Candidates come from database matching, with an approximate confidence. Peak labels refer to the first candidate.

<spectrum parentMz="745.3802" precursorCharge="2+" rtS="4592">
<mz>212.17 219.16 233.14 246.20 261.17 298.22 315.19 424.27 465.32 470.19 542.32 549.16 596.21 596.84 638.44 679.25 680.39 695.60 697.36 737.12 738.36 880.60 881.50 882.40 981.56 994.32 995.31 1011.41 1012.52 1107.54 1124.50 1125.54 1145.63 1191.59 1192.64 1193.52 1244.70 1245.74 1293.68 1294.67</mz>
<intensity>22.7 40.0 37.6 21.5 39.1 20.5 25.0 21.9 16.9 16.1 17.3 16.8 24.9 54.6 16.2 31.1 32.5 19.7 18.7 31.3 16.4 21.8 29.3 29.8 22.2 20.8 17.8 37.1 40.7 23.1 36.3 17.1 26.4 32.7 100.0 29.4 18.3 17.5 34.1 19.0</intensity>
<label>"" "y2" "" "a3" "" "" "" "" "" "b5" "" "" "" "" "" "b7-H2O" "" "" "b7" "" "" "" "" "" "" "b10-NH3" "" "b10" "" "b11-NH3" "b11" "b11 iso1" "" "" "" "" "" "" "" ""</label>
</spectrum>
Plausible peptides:
#1 EGSPVNLGEQIFLS | 75%
#2 anything else | 25%
Measured neutral mass: 1488.746 Da

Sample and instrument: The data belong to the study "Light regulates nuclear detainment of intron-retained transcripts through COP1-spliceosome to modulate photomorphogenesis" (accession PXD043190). The sample under study is from Arabidopsis thaliana. The proteins had been digested by trypsin. Which instrument and fragmentation? Orbitrap Fusion and HCD. Fragment m/z values are accurate only to about 0.5.